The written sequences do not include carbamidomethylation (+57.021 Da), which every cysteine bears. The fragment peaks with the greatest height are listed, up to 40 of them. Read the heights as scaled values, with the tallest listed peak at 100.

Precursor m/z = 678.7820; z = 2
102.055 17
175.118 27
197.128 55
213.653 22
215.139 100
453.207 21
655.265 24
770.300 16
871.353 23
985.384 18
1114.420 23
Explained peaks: 175.118 = y1+ +R; 453.207 = y3+ +YD; 655.265 = y5+ +SD; 770.300 = y6+ +D; 871.353 = y7+ +T; 985.384 = y8+ +N; 1114.420 = y9+ +E; 102.055 = a1+; 215.139 = a2+
Top candidate: EIENTDSDYDR, probability 99%
Modifications: none; Molecular formula: C54H81N15O26; Bonds covered: 7 of 10

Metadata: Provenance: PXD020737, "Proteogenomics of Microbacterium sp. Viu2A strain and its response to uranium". Species: Microbacterium sp. The sample: strain: Viu2A. The protease here was trypsin. The mass spectrometer used for acquisition was Q Exactive HF.